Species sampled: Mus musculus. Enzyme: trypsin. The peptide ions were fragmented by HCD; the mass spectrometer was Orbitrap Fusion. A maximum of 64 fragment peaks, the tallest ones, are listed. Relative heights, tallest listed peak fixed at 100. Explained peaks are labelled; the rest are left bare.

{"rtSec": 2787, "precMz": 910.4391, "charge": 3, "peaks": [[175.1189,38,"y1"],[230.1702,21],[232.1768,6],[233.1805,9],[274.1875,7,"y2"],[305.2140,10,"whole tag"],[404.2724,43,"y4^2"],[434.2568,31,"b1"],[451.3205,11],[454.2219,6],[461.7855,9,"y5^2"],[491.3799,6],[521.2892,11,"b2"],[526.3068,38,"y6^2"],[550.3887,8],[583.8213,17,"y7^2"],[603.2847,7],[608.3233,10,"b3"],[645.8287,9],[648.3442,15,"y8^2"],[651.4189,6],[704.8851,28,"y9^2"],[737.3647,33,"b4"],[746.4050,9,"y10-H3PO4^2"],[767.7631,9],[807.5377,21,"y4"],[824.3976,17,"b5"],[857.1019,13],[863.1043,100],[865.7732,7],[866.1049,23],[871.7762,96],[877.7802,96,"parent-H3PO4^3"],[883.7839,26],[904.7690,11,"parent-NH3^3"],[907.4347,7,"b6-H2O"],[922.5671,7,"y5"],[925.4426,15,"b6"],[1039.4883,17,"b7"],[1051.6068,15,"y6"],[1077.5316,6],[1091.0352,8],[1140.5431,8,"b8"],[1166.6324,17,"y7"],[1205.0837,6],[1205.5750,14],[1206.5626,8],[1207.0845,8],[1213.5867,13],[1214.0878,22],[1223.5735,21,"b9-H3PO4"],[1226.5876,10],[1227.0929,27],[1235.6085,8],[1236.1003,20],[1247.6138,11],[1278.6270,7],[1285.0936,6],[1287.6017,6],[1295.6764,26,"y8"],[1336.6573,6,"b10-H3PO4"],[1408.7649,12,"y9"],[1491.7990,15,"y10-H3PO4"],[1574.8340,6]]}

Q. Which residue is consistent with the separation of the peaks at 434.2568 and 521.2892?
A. Taking the difference yields 87.0324, in agreement with serine (S), residue mass 87.0320.

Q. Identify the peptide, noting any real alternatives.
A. [TMTpro]-ESSESTNTT[Phospho]IEDEDTK[TMTpro]VR
Confidence in the match: almost certain
Could also be: n/a

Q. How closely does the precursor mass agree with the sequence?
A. Calculation gives m/z 910.4385, hence an error of +0.6 ppm.

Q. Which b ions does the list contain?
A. b1, b2, b3, b4, b5, b6, b7 and b8.

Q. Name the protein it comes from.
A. Calcium/calmodulin-dependent protein kinase type II subunit alpha (Camk2a, P11798), residues 329 to 346.

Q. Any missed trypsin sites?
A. Missed sites: 1, after K16.